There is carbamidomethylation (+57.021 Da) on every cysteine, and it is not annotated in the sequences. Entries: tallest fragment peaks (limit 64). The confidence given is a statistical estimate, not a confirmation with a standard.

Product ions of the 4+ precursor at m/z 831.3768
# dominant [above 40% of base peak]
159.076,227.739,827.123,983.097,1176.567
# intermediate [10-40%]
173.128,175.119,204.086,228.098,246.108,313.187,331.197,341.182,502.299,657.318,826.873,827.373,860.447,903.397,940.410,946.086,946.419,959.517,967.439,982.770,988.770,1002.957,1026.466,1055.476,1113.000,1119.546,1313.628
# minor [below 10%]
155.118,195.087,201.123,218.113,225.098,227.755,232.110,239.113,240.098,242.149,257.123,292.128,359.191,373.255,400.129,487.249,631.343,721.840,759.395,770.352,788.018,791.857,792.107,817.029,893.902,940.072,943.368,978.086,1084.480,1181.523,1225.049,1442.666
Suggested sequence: TGSIQQCVSHGYAFSQEEHGCVTQEEVVR [99%]
Elemental formula: C138H212N42O50S2; Matched intensity: 73%; Bond coverage: 23 of 28; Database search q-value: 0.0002; Neutral mass: 3321.478 Da
Assignments: {"b2+": 159.076, "internal SI-CO": 173.128, "y1+": 175.119, "internal HG": 195.087, "internal SI": 201.123, "a3+": 218.113, "internal SH": 225.098, "b3-H2O+": 228.098, "internal IQ": 242.149, "b3+": 246.108, "internal QQ": 257.123, "internal GYA": 292.128, "a4+": 331.197, "b4-H2O+": 341.182, "b4+": 359.191, "y3+": 373.255, "b5+": 487.249, "y4+": 502.299, "y5+": 631.343, "y11++": 657.318, "y12++": 721.840, "y6+": 759.395, "y20+++": 788.018, "y27++++": 791.857, "y27++++ 13C": 792.107, "y21+++": 817.029, "precursor-H2O++++": 826.873, "precursor-NH3++++": 827.123, "precursor-NH3++++ 13C": 827.373, "y7+": 860.447, "y15++": 893.902, "y23+++": 903.397, "y24+++": 946.086, "y24+++ 13C": 946.419, "y8+": 959.517, "y16++": 967.439, "y25+++": 988.770, "y17++": 1002.957, "y26+++": 1026.466, "y27+++": 1055.476, "y18++": 1084.480, "y19++": 1113.000, "y9+": 1119.546, "y10+": 1176.567, "y20++": 1181.523, "y21++": 1225.049, "y11+": 1313.628, "y12+": 1442.666}

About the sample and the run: The proteins were cleaved with trypsin. Fragmentation used: HCD.